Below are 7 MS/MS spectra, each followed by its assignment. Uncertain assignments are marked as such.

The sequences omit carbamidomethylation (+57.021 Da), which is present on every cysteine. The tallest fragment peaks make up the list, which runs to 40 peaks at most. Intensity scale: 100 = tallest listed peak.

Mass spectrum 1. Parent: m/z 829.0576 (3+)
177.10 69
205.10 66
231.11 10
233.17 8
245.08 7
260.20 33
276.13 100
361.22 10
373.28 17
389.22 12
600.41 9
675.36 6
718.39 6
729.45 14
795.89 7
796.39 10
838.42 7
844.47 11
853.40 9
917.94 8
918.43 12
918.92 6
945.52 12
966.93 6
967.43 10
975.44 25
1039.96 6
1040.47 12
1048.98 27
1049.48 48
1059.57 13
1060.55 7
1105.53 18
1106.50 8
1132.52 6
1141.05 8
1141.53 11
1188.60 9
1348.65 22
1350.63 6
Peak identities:
| m/z | ion |
|---|---|
| 260.20 | y2 +LK |
| 373.28 | y3 +I |
| 600.41 | y5 +NL |
| 729.45 | y6 +E |
| 844.47 | y7 +D |
| 945.52 | y8 +T |
| 1059.57 | y9 +N |
| 1188.60 | y10 +E |
| 1348.65 | y11 +C |
| 796.39 | y13++ +N(deam)K |
| 853.40 | y14++ +N |
| 917.94 | y15++ +E |
| 975.44 | y16++ +D |
| 1048.98 | y17++ +F |
| 1105.53 | y18++ +L |
| 1141.05 | y19++ +A |
| 205.10 | b2 +GF |
| 276.13 | b3 +A |
| 389.22 | b4 +L |
| 966.93 | y16-NH3++ |
| 1039.96 | y17-H2O++ |
| 1040.47 | y17-NH3++ |
| 1132.52 | y19-NH3++ |
| 177.10 | a2 |
| 361.22 | a4 |
| 245.08 | int. DE |
| 918.43 | y15++ 13C |
| 967.43 | y16-NH3++ 13C |
| 1049.48 | y17++ 13C |
Ranked matches:
1) GFALFDENN(deam)KCENTDENLILK (confidence 0.50)
2) GFALFDEN(deam)NKCENTDENLILK (confidence 0.45)

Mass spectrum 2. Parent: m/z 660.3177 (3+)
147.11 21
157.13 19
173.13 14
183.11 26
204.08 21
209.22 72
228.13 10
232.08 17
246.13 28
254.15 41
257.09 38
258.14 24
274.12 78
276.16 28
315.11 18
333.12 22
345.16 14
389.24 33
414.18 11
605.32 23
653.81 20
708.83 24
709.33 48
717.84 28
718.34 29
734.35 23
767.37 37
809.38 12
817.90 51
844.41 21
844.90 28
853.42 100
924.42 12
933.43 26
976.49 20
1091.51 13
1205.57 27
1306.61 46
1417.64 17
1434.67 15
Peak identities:
| m/z | ion |
|---|---|
| 147.11 | y1 +K |
| 276.16 | y2 +E |
| 389.24 | y3 +I |
| 605.32 | y5 +TD |
| 734.35 | y6 +E |
| 976.49 | y8 +NK |
| 1091.51 | y9 +D |
| 1205.57 | y10 +N |
| 1306.61 | y11 +T |
| 653.81 | y11++ |
| 1434.67 | y12 +Q |
| 717.84 | y12++ |
| 767.37 | y13++ +V |
| 817.90 | y14++ +T |
| 853.42 | y15++ +A |
| 933.43 | y16++ +C |
| 274.12 | b2 +LC |
| 345.16 | b3 +A |
| 258.14 | y2-H2O |
| 1417.64 | y12-NH3 |
| 708.83 | y12-H2O++ |
| 709.33 | y12-NH3++ |
| 809.38 | y14-NH3++ |
| 844.41 | y15-H2O++ |
| 844.90 | y15-NH3++ |
| 924.42 | y16-H2O++ |
| 246.13 | a2 |
| 204.08 | int. CA-CO |
| 228.13 | int. VQ |
| 232.08 | int. CA |
| 315.11 | int. CAT-H2O |
| 333.12 | int. CAT |
| 718.34 | y12++ 13C |
Ranked matches:
1) LCATVQTNDNKETDIEK (confidence 0.99)
Precursor mass error: -0.0 ppm

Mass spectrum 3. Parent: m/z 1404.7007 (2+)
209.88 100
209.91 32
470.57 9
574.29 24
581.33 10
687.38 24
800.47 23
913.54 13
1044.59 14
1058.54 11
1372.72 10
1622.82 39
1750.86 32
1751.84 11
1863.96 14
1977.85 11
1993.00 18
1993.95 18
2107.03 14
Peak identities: nothing assigned
Ranked matches: no peptide assigned

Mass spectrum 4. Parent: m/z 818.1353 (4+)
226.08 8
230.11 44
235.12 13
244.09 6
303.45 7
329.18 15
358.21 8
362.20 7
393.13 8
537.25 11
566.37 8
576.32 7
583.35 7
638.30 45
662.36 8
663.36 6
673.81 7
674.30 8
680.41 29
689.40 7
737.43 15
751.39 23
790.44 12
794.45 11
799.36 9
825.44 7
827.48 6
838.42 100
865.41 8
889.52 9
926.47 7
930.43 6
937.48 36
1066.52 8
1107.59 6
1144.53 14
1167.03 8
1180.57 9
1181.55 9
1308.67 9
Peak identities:
| m/z | ion |
|---|---|
| 537.25 | y4 |
| 638.30 | y5 +T |
| 751.39 | y6 +I |
| 838.42 | y7 +S |
| 937.48 | y8 +V |
| 1066.52 | y9 +E |
| 1180.57 | y10 +N |
| 230.11 | b2 +TQ |
| 329.18 | b3 +V |
| 662.36 | b6 +PHV |
| 926.47 | b8 +YT |
| 930.43 | b16++ |
| 1167.03 | b20++ |
| 235.12 | int. PH |
| 244.09 | int. Q(deam)N |
| 393.13 | int. TCM |
| 663.36 | b6 13C |
Ranked matches:
1) TQVPHVYTMSPTKEEMTQ(deam)NEVSITCMVK (confidence 0.50)
2) TQVPHVYTMSPTKEEMTQN(deam)EVSITCMVK (confidence 0.45)

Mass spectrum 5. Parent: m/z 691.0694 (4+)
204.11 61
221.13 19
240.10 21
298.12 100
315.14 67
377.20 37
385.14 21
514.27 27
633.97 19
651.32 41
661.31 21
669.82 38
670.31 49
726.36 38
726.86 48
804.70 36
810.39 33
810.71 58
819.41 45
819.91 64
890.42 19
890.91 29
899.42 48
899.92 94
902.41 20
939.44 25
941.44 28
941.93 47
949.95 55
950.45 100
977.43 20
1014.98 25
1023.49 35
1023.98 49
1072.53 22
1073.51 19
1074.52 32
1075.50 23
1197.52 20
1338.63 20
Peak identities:
| m/z | ion |
|---|---|
| 377.20 | y3 +TEK |
| 514.27 | y4 +H |
| 651.32 | y5 +H |
| 902.41 | y7 +HN |
| 1072.53 | y9 +GL |
| 1338.63 | y11 +HE |
| 669.82 | y11++ |
| 726.36 | y12++ +L |
| 819.41 | y14++ +SV |
| 899.42 | y15++ +C |
| 949.95 | y16++ +T |
| 1023.49 | y17++ +F |
| 315.14 | b2 +WQ |
| 661.31 | y11-NH3++ |
| 890.42 | y15-H2O++ |
| 890.91 | y15-NH3++ |
| 941.44 | y16-NH3++ |
| 1014.98 | y17-NH3++ |
| 298.12 | b2-NH3 |
| 726.86 | y12++ 13C |
| 819.91 | y14++ 13C |
| 899.92 | y15++ 13C |
| 941.93 | y16-NH3++ 13C |
| 950.45 | y16++ 13C |
| 1023.98 | y17++ 13C |
Ranked matches:
1) WQQGN(deam)TFTCSVLHEGLHNHHTEK (confidence 0.55)
2) WQQ(deam)GNTFTCSVLHEGLHNHHTEK (confidence 0.35)

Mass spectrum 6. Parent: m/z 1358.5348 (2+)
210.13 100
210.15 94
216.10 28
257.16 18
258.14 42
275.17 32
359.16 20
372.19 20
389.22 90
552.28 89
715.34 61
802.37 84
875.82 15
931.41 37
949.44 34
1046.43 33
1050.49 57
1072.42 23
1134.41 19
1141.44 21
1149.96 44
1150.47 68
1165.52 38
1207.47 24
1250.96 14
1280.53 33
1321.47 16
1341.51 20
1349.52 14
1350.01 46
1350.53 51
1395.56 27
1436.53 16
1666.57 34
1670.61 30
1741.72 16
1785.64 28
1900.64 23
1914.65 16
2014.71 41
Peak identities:
| m/z | ion |
|---|---|
| 275.17 | y2 +QK |
| 389.22 | y3 +N |
| 552.28 | y4 +Y |
| 715.34 | y5 +Y |
| 802.37 | y6 +S |
| 949.44 | y7 +F |
| 1050.49 | y8 +T |
| 1165.52 | y9 +D |
| 1280.53 | y10 +D |
| 1395.56 | y11 +D |
| 1670.61 | y13 +CD |
| 1785.64 | y14 +D |
| 1900.64 | y15 +D |
| 2014.71 | y16 +N |
| 1149.96 | y19++ +GVK |
| 1207.47 | y20++ +N(deam) |
| 1250.96 | y21++ +S |
| 216.10 | b2 +NT |
| 931.41 | b9 |
| 1046.43 | b10 +D |
| 1321.47 | b12 +CD |
| 1436.53 | b13 +D |
| 1666.57 | b15 +DD |
| 1914.65 | b17 +TF |
| 257.16 | y2-H2O |
| 258.14 | y2-NH3 |
| 372.19 | y3-NH3 |
| 1141.44 | y19-NH3++ |
| 875.82 | b16-NH3++ |
| 1349.52 | prec-H2O++ |
| 1350.01 | prec-NH3++ |
| 359.16 | int. SN(deam)GV |
| 1150.47 | y19++ 13C |
| 1350.53 | prec-NH3++ 13C |
Ranked matches:
1) NTSN(deam)GVKNDDCDDDDTFSYYNQK (confidence 0.95)
Precursor mass error: +1.3 ppm

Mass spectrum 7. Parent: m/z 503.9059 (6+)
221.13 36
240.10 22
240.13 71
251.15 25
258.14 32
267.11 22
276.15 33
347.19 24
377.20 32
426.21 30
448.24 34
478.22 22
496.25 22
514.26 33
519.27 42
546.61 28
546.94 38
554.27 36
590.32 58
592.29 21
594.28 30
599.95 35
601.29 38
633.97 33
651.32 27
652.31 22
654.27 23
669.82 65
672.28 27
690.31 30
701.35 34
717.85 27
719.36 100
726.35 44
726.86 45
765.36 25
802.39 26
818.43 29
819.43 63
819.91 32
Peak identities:
| m/z | ion |
|---|---|
| 276.15 | y2 +EK |
| 377.20 | y3 +T |
| 514.26 | y4 +H |
| 651.32 | y5 +H |
| 765.36 | y6 +N |
| 601.29 | y10++ |
| 669.82 | y11++ +H |
| 726.35 | y12++ +L |
| 546.61 | y14+++ +SV |
| 599.95 | y15+++ +C |
| 258.14 | b2 +EK |
| 496.25 | y4-H2O |
| 592.29 | y10-H2O++ |
| 717.85 | y12-NH3++ |
| 240.13 | b2-H2O |
| 426.21 | b3-H2O |
| 554.27 | b4-H2O |
| 251.15 | int. LH |
| 267.11 | int. HE |
| 546.94 | y14+++ 13C |
| 652.31 | y5 13C |
| 726.86 | y12++ 13C |
Ranked matches:
1) EKWQQGNTFTCSVLHEGLHNHHTEK as its M+1 isotope (confidence 0.40)
2) EKWQQGN(deam)TFTCSVLHEGLHNHHTEK (confidence 0.25)
3) EKWQQ(deam)GNTFTCSVLHEGLHNHHTEK (confidence 0.20)
4) anything else (confidence 0.15)

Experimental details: Organism: Plasmodium berghei anka. The study seeks kinetochore and spindle assembly checkpoint proteins in apicomplexan parasites, which lack most canonical kinetochore components. Tagged candidate proteins in Plasmodium berghei were immunoprecipitated and their interacting partners identified by LC-MS/MS, leading to nine new apicomplexan kinetochore proteins. The peptides were measured on Q Exactive HF.